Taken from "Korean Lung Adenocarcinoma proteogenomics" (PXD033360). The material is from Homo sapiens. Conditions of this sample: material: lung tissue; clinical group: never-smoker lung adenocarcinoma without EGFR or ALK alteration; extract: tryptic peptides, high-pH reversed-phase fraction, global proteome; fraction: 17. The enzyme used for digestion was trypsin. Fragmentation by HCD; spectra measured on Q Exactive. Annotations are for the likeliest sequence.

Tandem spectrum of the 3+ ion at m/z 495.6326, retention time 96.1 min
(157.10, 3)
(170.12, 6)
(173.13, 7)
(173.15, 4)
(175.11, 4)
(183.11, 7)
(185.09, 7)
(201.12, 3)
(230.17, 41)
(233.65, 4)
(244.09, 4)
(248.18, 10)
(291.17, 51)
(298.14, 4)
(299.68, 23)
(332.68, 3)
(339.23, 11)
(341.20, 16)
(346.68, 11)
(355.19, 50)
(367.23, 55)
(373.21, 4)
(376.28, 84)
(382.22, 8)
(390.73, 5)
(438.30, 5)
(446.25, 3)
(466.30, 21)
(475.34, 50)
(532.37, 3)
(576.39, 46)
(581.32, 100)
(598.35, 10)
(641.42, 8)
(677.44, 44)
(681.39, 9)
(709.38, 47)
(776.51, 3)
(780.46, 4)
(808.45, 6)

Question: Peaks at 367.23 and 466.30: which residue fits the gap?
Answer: Taking the difference yields 99.07, in agreement with valine (V), residue mass 99.07.

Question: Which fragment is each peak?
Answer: 376.28 y1 +K(tmt), 475.34 y2 +V, 576.39 y3 +T, 677.44 y4 +T, 776.51 y5 +V, 367.23 b1 +(tmt)-H, 466.30 b2 +V, 233.65 b2^2+, 581.32 b3 +D, 291.17 b3^2+, 709.38 b4 +Q, 355.19 b4^2+, 808.45 b5 +V, 346.68 b4-17^2+, 446.25 b6-18^2+, 339.23 a1, 438.30 a2, 681.39 a4, 780.46 a5, 173.13 int. VT-28, 183.11 int. VT-18, 201.12 int. VT, 244.09 int. DQ, 230.17 intact tag

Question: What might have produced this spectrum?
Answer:
1. (tmt)-HVDQVTTVK(tmt): 99%

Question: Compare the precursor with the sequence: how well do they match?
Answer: Computed m/z 495.6328, giving -0.3 ppm error.

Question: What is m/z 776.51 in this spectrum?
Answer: The ion observed at m/z 776.51 is y5. It represents the last 5 residues (VTTVK), charge 1+.

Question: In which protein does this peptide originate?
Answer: Alpha-1-antitrypsin (SERPINA1, P01009), residues 233 to 241.